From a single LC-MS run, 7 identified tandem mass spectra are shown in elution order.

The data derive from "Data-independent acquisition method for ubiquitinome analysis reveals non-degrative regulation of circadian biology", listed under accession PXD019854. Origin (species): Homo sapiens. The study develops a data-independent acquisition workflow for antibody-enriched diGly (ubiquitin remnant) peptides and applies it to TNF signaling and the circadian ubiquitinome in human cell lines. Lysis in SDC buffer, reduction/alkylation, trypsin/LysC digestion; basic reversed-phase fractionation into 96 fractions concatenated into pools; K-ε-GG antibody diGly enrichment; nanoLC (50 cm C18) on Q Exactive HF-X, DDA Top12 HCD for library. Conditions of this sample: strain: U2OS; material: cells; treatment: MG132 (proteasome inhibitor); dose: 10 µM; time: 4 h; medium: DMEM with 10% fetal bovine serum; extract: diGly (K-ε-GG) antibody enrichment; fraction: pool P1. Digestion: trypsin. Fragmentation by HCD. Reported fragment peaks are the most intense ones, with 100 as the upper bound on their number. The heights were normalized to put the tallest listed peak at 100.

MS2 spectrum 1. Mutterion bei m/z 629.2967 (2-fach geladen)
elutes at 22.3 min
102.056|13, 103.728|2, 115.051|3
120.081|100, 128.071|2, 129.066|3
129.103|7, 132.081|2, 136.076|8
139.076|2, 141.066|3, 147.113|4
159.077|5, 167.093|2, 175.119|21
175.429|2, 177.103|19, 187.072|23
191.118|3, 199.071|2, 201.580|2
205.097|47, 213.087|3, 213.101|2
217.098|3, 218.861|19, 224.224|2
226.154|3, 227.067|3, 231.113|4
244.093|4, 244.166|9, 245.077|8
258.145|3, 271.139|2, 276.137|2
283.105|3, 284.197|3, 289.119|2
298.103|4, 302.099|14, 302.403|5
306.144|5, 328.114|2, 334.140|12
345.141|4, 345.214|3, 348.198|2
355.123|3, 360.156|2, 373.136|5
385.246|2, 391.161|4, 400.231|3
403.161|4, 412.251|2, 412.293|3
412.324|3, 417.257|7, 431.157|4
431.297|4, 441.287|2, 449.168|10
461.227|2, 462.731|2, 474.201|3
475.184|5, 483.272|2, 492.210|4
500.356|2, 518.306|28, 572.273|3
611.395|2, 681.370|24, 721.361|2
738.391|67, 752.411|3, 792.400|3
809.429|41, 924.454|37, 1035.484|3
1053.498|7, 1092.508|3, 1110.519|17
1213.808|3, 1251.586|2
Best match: FGEDAGYTK(gg)R
Confidence: high
Measured neutral mass: 1256.579 Da
Annotated peaks:
- 102.056: imm. E
- 120.081: imm. F
- 129.066: internal AG
- 136.076: imm. Y
- 159.077: internal GE-CO
- 175.119: y1
- 177.103: a2
- 187.072: internal GE
- 205.097: b2
- 227.067: internal ED-H2O
- 244.093: internal DAG
- 245.077: internal ED
- 302.099: internal GED
- 306.144: a3
- 334.140: b3
- 373.136: internal GEDA
- 400.231: y2-NH3
- 417.257: y2
- 431.157: b4-H2O
- 449.168: b4
- 462.731: y7++
- 518.306: y3
- 681.370: y4
- 721.361: y5-NH3
- 738.391: y5
- 792.400: y6-NH3
- 809.429: y6
- 924.454: y7
- 1035.484: y8-H2O
- 1053.498: y8
- 1092.508: y9-H2O
- 1110.519: y9

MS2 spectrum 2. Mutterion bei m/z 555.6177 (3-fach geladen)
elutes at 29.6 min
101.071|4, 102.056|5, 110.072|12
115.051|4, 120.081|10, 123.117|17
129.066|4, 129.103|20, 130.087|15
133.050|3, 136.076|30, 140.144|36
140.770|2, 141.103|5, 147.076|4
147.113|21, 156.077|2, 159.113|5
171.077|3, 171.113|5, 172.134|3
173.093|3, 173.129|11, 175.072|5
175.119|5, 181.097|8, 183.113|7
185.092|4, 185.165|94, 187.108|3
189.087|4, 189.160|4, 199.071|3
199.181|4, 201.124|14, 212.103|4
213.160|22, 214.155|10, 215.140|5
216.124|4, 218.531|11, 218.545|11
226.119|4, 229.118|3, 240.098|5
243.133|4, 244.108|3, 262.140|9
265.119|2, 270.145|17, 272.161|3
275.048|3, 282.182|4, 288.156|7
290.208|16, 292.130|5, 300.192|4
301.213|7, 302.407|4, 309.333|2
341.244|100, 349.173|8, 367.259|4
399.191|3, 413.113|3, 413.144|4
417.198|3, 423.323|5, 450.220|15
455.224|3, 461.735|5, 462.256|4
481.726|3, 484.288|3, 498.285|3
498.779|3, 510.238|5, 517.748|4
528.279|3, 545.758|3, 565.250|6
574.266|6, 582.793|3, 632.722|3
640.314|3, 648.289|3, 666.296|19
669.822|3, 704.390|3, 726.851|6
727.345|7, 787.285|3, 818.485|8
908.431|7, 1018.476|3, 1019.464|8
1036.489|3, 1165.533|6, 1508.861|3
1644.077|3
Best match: VISSIEQK(gg)TDTSDK
Confidence: high
Measured neutral mass: 1663.831 Da
Annotated peaks:
- 101.071: imm. Q
- 102.056: imm. E
- 129.103: y1-H2O
- 130.087: y1-NH3
- 147.113: y1
- 185.165: a2
- 213.160: b2
- 262.140: y2
- 270.145: internal ISS-H2O
- 282.182: b3-H2O
- 288.156: internal ISS
- 300.192: b3
- 349.173: y3
- 417.198: internal SSIE
- 450.220: y4
- 510.238: y8-NH3++
- 565.250: y5
- 574.266: y9-H2O++
- 648.289: y6-H2O
- 666.296: y6
- 726.851: y12++
- 908.431: y7
- 1018.476: y8-H2O
- 1019.464: y8-NH3
- 1036.489: y8
- 1165.533: y9

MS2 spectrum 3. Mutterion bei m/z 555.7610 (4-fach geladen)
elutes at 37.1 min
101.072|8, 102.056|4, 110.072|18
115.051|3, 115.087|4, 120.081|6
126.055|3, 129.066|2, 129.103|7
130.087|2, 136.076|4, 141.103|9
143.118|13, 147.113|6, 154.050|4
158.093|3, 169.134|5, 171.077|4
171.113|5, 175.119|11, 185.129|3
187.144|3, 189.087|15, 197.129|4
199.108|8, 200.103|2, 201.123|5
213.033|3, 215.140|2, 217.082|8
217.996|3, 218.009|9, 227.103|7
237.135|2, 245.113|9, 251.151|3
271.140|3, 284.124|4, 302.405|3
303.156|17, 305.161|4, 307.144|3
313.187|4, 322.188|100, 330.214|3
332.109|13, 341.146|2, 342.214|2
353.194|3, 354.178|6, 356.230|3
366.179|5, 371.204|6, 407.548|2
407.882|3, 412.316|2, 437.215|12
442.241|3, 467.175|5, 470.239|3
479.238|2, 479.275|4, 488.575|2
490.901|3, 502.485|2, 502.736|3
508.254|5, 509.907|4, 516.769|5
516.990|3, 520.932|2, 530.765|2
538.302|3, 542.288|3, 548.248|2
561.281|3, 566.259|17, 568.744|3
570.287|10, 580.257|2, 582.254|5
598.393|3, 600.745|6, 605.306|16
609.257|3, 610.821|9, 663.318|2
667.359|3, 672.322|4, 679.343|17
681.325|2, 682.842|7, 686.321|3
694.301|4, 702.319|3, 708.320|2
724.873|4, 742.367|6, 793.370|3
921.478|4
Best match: VPENTM(ox)HAM(ox)QQK(gg)LEDFR
Confidence: fairly high
Measured neutral mass: 2219.015 Da
Annotated peaks:
- 101.072: imm. Q
- 102.056: imm. E
- 110.072: imm. H
- 120.081: imm. F
- 158.093: y1-NH3
- 169.134: a2
- 175.119: y1
- 197.129: b2
- 305.161: y2-NH3
- 322.188: y2
- 341.146: internal PEN
- 437.215: y3
- 548.248: y4-H2O
- 566.259: y4
- 679.343: y5
- 921.478: y6

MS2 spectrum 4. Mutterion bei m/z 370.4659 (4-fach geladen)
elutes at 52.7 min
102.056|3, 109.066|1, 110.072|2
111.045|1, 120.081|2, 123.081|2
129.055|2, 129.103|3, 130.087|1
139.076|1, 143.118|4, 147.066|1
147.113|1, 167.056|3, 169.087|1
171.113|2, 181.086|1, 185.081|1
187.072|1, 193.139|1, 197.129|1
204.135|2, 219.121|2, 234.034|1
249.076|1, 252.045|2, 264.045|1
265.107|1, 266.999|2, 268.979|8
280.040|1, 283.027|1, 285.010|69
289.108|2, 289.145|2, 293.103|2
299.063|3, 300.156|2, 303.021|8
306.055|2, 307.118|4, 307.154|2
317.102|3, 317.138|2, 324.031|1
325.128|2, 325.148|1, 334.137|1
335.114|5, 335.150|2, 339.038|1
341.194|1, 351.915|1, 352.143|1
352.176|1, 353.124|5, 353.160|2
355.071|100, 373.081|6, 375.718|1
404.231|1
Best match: LGELELQLK(gg)HGK
Confidence: fairly high
Measured neutral mass: 1477.834 Da
Annotated peaks:
- 102.056: imm. E
- 110.072: imm. H
- 129.103: y1-H2O
- 130.087: y1-NH3
- 143.118: a2
- 147.113: y1
- 171.113: b2
- 204.135: y2
- 300.156: b3
- 341.194: y3
- 404.231: y6-NH3++

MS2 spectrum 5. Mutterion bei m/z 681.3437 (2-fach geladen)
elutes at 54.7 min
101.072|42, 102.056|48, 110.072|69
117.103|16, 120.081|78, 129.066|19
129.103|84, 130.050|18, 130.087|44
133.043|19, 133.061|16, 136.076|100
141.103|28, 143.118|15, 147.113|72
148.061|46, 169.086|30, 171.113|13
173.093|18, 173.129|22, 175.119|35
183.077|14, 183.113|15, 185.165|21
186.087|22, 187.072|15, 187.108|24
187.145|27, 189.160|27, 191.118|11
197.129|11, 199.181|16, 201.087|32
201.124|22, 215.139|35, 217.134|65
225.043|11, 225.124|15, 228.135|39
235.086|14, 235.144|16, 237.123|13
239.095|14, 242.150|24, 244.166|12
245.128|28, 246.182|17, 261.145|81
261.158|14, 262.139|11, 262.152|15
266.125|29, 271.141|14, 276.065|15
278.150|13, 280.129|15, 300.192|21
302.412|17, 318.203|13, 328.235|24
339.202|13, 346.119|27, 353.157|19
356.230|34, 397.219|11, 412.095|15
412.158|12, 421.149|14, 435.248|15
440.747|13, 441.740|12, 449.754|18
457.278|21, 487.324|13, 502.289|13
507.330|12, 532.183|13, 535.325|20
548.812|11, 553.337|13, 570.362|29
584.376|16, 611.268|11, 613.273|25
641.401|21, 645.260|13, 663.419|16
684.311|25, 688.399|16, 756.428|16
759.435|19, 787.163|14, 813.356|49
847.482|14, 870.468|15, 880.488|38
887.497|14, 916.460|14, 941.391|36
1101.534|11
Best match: K(gg)ITIADC(cam)GQLE
Confidence: fairly high
Measured neutral mass: 1360.673 Da
Annotated peaks:
- 101.072: imm. Q
- 102.056: imm. E
- 130.050: y1-H2O
- 133.043: imm. C(cam)
- 148.061: y1
- 261.145: y2
- 328.235: a2
- 339.202: b2-NH3
- 356.230: b2
- 457.278: b3
- 553.337: b4-NH3
- 570.362: b4
- 641.401: b5
- 756.428: b6
- 916.460: b7
- 1101.534: b9

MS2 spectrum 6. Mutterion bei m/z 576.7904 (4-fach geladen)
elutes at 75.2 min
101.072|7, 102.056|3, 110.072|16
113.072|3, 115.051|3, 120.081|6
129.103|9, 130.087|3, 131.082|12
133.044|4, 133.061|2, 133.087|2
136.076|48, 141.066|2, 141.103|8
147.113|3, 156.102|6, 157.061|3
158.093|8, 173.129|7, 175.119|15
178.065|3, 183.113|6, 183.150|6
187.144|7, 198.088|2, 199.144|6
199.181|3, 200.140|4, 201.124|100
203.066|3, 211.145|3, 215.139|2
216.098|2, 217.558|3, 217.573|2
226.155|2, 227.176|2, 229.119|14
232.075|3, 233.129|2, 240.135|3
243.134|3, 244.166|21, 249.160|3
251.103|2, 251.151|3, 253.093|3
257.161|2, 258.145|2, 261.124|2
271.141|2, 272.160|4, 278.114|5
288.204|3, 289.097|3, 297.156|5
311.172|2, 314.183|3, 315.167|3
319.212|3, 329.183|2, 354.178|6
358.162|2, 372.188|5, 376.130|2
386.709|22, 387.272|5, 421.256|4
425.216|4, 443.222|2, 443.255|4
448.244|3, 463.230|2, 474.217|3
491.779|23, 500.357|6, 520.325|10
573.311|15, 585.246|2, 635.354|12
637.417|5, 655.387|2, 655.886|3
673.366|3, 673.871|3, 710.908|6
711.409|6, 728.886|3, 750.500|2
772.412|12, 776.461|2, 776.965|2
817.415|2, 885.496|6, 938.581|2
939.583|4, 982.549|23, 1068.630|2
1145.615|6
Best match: DIEK(gg)AC(cam)QSIYPLHDVFVR
Confidence: high
Measured neutral mass: 2303.132 Da
Annotated peaks:
- 101.072: imm. Q
- 102.056: imm. E
- 110.072: imm. H
- 120.081: imm. F
- 133.044: imm. C(cam)
- 136.076: imm. Y
- 158.093: y1-NH3
- 175.119: y1
- 183.150: internal PL-CO
- 198.088: internal QS-H2O
- 201.124: a2
- 211.145: internal PL
- 215.139: internal IE-CO
- 216.098: internal QS
- 229.119: b2
- 232.075: internal AC(cam)
- 233.129: internal YP-CO
- 243.134: internal IE
- 251.151: internal LH
- 253.093: internal HD
- 257.161: y2-NH3
- 258.145: y6+++
- 261.124: internal YP
- 289.097: internal C(cam)Q
- 311.172: internal QSI-H2O
- 314.183: internal K(gg)A
- 329.183: internal QSI
- 354.178: internal EK(gg)-H2O
- 358.162: b3
- 372.188: internal EK(gg)
- 376.130: internal C(cam)QS
- 386.709: y6++
- 421.256: y3
- 443.255: y7++
- 463.230: internal PLHD
- 474.217: internal K(gg)AC(cam)
- 491.779: y8++
- 520.325: y4
- 573.311: y9++
- 635.354: y5
- 673.366: y11++
- 673.871: y11++ isotope
- 728.886: y12-NH3++
- 772.412: y6
- 817.415: y13++
- 885.496: y7
- 982.549: y8
- 1145.615: y9

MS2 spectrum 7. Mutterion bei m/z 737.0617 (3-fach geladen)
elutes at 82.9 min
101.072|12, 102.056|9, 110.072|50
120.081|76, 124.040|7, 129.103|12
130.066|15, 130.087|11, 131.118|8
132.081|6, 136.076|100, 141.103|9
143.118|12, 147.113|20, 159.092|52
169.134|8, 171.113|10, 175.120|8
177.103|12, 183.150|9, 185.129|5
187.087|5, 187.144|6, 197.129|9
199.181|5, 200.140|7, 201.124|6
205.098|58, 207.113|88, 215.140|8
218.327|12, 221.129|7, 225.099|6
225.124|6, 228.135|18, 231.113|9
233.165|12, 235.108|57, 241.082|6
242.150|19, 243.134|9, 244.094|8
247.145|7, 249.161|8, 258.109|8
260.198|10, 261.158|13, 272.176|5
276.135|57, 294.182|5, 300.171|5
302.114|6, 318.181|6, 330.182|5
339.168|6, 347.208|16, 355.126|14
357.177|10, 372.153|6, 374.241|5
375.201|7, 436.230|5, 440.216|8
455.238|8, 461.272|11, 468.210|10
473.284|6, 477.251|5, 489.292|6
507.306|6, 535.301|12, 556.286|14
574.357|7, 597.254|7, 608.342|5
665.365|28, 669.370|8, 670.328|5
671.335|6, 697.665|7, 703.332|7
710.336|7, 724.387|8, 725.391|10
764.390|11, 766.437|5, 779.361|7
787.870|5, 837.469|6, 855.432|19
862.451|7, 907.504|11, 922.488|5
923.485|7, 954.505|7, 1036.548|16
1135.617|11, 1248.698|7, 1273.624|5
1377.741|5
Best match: AYIQENLELVEK(gg)GFSNLK
Confidence: fairly high
Measured neutral mass: 2208.163 Da
Annotated peaks:
- 101.072: imm. Q
- 102.056: imm. E
- 120.081: imm. F
- 129.103: y1-H2O
- 130.087: y1-NH3
- 136.076: imm. Y
- 147.113: y1
- 207.113: a2
- 235.108: b2
- 260.198: y2
- 330.182: b3-H2O
- 339.168: internal ENL-H2O
- 357.177: internal ENL
- 372.153: internal QEN
- 374.241: y3
- 461.272: y4
- 608.342: y5
- 665.365: y6
- 764.390: b12-NH3++
- 907.504: y7
- 922.488: y15-H2O++
- 1036.548: y8
- 1135.617: y9
- 1248.698: y10
- 1377.741: y11
Apparently also in the isolation window: FGAVFLWDSGSSVGEITGHNK [z=3] - b2 205.098, y2 261.158, b3 276.135, b4 375.201, y4 455.238, y5 556.286, y6 669.370, y8 855.432, y9 954.505